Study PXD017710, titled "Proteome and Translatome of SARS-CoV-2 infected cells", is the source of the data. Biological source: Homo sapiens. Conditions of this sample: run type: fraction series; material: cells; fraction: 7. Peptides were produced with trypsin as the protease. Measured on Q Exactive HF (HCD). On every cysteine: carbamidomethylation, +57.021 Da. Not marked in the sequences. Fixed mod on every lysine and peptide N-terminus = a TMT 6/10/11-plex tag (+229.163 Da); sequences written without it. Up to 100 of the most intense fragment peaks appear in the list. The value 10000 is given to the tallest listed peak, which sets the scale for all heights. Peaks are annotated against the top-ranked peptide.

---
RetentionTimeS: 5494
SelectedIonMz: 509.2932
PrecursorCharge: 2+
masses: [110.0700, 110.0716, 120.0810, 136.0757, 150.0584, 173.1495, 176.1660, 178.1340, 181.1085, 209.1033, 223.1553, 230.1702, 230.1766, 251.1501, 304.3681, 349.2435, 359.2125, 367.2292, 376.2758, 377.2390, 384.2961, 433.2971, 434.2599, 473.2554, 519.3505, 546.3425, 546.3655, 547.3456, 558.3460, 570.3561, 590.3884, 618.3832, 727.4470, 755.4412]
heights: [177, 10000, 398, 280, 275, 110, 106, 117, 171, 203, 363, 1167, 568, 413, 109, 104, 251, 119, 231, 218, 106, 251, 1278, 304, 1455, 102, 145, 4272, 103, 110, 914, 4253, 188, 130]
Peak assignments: 110.0716 (H immonium); 547.3456 (b3); 618.3832 (b4); 519.3505 (a3); 434.2599 (b2); 230.1702 (cleaved tag); 590.3884 (a4); 251.1501 (int. HL); 120.0810 (F immonium); 223.1553 (int. HL-CO); 150.0584 (y1); 377.2390 (b1); 209.1033 (int. AH); 727.4470 (a5); 181.1085 (int. AH-CO); 755.4412 (b5); 349.2435 (a1)
Candidates:
* FGLAHLM (prob. 95%)
Modified residues: only the fixed ones | Elemental formula: C45[13C]4H77N10[15N]O10S | Calculated mass: 1016.5680 Da | Error: +3.8 ppm | Matched intensity: 89% | Source protein: Ubiquitin-fold modifier-conjugating enzyme 1 (UFC1, Q9Y3C8) | Location: 132-138 | Observed mass: 1016.572 Da | Specificity: one end was not made by the enzyme | Residues the ladder does not order: none